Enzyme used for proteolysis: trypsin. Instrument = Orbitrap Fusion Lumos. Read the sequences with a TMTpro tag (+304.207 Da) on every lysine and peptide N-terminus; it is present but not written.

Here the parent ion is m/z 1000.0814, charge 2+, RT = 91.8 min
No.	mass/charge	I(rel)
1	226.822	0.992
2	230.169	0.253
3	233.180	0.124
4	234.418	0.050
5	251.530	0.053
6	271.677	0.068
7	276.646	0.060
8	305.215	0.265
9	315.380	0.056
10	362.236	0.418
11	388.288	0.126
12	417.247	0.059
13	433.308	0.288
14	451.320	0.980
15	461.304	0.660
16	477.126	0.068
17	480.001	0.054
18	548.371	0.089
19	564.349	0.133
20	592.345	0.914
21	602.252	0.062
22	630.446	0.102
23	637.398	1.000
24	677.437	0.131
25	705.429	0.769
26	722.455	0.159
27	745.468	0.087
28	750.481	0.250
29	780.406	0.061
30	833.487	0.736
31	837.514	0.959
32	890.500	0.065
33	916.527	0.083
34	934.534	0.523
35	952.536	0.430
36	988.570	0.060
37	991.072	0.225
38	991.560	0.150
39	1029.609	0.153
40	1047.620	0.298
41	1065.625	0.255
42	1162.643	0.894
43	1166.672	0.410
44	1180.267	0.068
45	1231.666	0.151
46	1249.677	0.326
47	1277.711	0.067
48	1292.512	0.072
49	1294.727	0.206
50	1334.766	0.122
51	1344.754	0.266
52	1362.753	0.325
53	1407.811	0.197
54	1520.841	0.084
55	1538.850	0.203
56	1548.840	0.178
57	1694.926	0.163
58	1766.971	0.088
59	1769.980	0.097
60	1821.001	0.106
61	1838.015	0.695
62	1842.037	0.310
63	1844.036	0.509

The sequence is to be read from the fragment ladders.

With a charge of 2+, the precursor at m/z 1000.0814 amounts to 1998.148 Da as a neutral molecule.

y series, read from the C-terminus, starting from water plus a proton (19.018):
y1 451.320: +432.302 = K(+304.21)
y2 637.398: +186.078 = W
y3 750.481: +113.083 = L/I
y4 837.514: +87.033 = S
y5 952.536: +115.022 = D
y6 1065.625: +113.089 = L/I
y7 1166.672: +101.047 = T
y8 1294.727: +128.055 = Q
y9 1407.811: +113.084 = L/I
y10 1538.850: +131.039 = M
From the last y ion to the whole peptide (MH+): 460.31 = a gap that may be R, or G + V, after taking off the terminal +304.21 (this step gives no order)

b series, read from the N-terminus, starting from a proton (1.007):
b1 362.236: +361.229 = G with the terminal +304.21
b2 461.304: +99.068 = V
b3 592.345: +131.041 = M
b4 705.429: +113.084 = L/I
b5 833.487: +128.058 = Q
b6 934.534: +101.047 = T
b7 1047.620: +113.086 = L/I
b8 1162.643: +115.023 = D
b9 1249.677: +87.034 = S
b10 1362.753: +113.076 = L/I
b11 1548.840: +186.087 = W
From: last b ion; to: whole peptide (MH+ - H2O); difference: 432.30 = K(+304.21)

matched_peptide = GVMLQTLDSLWK; calculated_mass = 1998.147 Da. The steps do not tell L from I, so the letters chosen there are not shown by the ladders.

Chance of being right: 99%
Identified fragments: 305.22 = tag ion, 362.24 = b1, 433.31 = a2, 451.32 = y1, 461.30 = b2, 564.35 = a3, 592.35 = b3, 637.40 = y2, 677.44 = a4, 705.43 = b4, 750.48 = y3, 833.49 = b5, 837.51 = y4, 916.53 = b6-H2O, 934.53 = b6, 952.54 = y5, 991.07 = precursor-H2O++, 991.56 = precursor-NH3++, 1029.61 = b7-H2O, 1047.62 = b7, 1065.63 = y6, 1162.64 = b8, 1166.67 = y7, 1231.67 = b9-H2O, 1249.68 = b9, 1277.71 = y8-NH3, 1294.73 = y8, 1334.77 = a10, 1344.75 = b10-H2O, 1362.75 = b10, 1407.81 = y9, 1520.84 = y10-H2O, 1538.85 = y10, 1548.84 = b11